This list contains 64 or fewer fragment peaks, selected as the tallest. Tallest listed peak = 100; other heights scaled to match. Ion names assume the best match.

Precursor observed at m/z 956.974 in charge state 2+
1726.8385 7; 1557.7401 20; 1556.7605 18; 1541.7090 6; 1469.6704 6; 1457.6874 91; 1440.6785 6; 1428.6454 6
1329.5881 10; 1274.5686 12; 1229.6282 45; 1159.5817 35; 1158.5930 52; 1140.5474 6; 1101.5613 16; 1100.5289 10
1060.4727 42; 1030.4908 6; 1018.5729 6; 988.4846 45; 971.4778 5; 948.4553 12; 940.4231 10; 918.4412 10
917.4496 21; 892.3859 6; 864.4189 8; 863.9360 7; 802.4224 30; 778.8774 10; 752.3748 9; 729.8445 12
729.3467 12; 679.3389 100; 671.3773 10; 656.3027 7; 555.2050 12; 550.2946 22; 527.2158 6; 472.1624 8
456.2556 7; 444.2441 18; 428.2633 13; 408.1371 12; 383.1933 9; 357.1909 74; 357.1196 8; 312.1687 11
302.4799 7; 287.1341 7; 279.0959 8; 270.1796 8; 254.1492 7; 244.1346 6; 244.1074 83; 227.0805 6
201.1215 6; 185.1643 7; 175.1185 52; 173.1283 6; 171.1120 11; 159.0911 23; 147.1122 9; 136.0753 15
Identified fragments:
| m/z | ion |
|---|---|
| 147.1122 | y1 |
| 444.2441 | y4 |
| 671.3773 | y6 |
| 802.4224 | y7 |
| 917.4496 | y8 |
| 988.4846 | y9 |
| 1101.5613 | y10 |
| 1158.5930 | y11 |
| 1229.6282 | y12 |
| 1457.6874 | y13 |
| 729.3467 | y13++ |
| 1556.7605 | y14 |
| 778.8774 | y14++ |
| 1726.8385 | y16 |
| 863.9360 | y16++ |
| 244.1074 | b2 |
| 357.1909 | b3 |
| 456.2556 | b4 |
| 428.2633 | a4 |
| 948.4553 | p-NH3++ |
| 171.1120 | internal GL |
| 270.1796 | internal GLV |
| 357.1196 | internal C[+125.0477]AG |
| 159.0911 | imm(W) |
| 729.8445 | y13++ M+1 |
Rank 1: WGLVC[+125.0477]AGLADMARPAEK (prob. 0.99)
Molecular formula: C84H133N23O24S2 | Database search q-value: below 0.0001 | Protein match: Mitochondrial pyruvate carrier 2 (Mpc2, P38718) | Residues the ladder does not order: A12-R13, P14-E16

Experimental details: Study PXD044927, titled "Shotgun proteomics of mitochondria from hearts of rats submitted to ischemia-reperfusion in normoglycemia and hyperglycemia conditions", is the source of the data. Organism: Rattus norvegicus. Cleaved with trypsin. Data were collected on Q Exactive HF.